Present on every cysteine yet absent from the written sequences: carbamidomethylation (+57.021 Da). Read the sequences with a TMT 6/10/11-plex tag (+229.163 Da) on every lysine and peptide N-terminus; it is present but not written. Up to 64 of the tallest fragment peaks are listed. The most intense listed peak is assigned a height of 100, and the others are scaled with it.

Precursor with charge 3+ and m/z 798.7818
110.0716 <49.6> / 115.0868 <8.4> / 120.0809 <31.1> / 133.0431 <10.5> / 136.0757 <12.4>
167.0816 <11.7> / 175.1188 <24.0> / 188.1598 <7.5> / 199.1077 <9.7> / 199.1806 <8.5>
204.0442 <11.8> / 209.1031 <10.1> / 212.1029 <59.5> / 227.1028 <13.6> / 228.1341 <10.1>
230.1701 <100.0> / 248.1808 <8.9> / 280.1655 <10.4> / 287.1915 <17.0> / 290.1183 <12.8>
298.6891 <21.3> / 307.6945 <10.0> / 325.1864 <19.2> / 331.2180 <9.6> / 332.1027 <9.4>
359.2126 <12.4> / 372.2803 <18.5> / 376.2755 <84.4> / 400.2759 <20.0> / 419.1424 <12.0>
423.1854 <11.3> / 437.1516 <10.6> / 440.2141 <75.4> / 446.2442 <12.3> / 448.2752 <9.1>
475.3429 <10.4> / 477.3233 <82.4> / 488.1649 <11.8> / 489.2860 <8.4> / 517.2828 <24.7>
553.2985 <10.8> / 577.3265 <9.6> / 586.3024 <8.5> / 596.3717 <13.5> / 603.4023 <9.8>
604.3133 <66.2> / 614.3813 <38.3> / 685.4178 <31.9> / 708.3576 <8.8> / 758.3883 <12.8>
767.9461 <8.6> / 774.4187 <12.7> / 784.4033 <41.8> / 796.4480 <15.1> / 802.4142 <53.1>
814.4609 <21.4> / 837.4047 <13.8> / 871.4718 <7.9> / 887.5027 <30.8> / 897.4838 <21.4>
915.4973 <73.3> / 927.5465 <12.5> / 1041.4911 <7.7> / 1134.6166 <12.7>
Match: ESASPTIPNLDLLEAHTK (prob. 0.99)
Mods: only the fixed ones | Chemical formula: C100[13C]8H178N24[15N]2O34 | Backbone bonds with an ion: 12 of 17 | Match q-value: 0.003 | Source protein: Lysine-specific demethylase PHF2 (Phf2, Q9WTU0) | Species: Mus musculus | Residues the ladder does not order: P5-T6, P8-L12
Assignments: 376.28 y1, 477.32 y2, 614.38 y3, 307.69 y3++, 685.42 y4, 814.46 y5, 927.55 y6, 359.21 b1, 446.24 b2, 517.28 b3, 604.31 b4, 802.41 b6, 915.50 b7, 596.37 y3-H2O, 298.69 y3-H2O++, 796.45 y5-H2O, 887.50 y14-NH3++, 586.30 b4-H2O, 784.40 b6-H2O, 897.48 b7-H2O, 331.22 a1, 489.29 a3, 774.42 a6, 199.11 internal PT, 209.10 internal AH, 212.10 internal PN, 228.13 internal NL, 325.19 internal IPN, 440.21 internal PNLD, 553.30 internal PNLDL, 110.07 immonium H, 230.17 cleaved tag

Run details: This sample is of Mus musculus origin. Proteins were proteolysed with trypsin. Mass spectrometer Q Exactive, fragmentation HCD.